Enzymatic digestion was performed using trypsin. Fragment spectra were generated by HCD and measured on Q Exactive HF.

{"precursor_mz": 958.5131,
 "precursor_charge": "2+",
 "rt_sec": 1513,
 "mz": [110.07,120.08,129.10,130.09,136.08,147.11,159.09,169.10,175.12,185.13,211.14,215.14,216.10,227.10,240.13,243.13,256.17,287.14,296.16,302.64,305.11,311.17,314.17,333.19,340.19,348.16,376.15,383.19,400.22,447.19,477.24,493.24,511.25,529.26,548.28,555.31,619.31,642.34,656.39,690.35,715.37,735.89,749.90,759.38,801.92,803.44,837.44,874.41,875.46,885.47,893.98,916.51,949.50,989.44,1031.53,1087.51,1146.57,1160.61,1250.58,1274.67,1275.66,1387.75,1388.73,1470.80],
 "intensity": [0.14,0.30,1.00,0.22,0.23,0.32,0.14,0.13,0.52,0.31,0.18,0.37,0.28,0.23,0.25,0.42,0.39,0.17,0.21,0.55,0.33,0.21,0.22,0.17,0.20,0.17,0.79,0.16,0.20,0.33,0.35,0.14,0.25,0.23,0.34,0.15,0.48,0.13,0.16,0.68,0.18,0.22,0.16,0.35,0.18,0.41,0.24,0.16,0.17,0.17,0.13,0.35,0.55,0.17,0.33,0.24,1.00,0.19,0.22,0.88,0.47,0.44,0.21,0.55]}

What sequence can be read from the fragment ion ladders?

Precursor m/z 958.5131, charge 2+, neutral mass 1915.012 Da.

The y-ion series, read from the C-terminus, with a start of 19.018 (water plus a proton):
y1 175.12: +156.10 = R
y? 477.24: +302.12 = residues not identified by this step
y? 548.28: +71.04 = A
y? 619.31: +71.03 = A
y? 690.35: +71.04 = A
y? 803.44: +113.09 = L/I
y? 916.51: +113.07 = L/I
y? 1031.53: +115.02 = D
y? 1146.57: +115.04 = D
y? 1274.67: +128.10 = K
y? 1387.75: +113.08 = L/I
Interval from the last y ion to the full peptide (MH+): 528.27 = residues not identified by this step

b fragments, read from the N-terminus, starting with one proton (1.007):
b2 243.13: +242.12 = a gap that may be E + L/I, or K + N (this step gives no order)
b3 314.17: +71.04 = A
b5 529.26: +215.09 = a gap that may be N + T, or Q + S (this step gives no order)
b6 642.34: +113.08 = L/I
b8 885.47: +243.13 = a gap that may be D + K, or R + S (this step gives no order)

Sequence with mass gaps: {242.12}A{215.09}LKDDLLAAA{302.12}R. L stands for leucine or isoleucine, which have the same mass.

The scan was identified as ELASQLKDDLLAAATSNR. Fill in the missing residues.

EL weighs 242.127, for the gap of 242.12.
SQ weighs 215.091, for the gap of 215.09.
TSN weighs 302.123, for the gap of 302.12.
The whole peptide comes to 1915.001 Da, against 1915.012 measured.

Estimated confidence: high
Annotation: 175.12 y1+ | 477.24 y4+ | 548.28 y5+ | 619.31 y6+ | 690.35 y7+ | 803.44 y8+ | 916.51 y9+ | 1031.53 y10+ | 1146.57 y11+ | 1274.67 y12+ | 1387.75 y13+ | 801.92 y15++ | 837.44 y16++ | 893.98 y17++ | 243.13 b2+ | 314.17 b3+ | 529.26 b5+ | 642.34 b6+ | 885.47 b8+ | 749.90 y14-NH3++ | 296.16 b3-H2O+ | 383.19 b4-H2O+ | 511.25 b5-H2O+ | 215.14 a2+ | 949.50 parent-H2O++ | 185.13 internal LA | 216.10 internal SQ | 256.17 internal LAA | 287.14 internal ASQ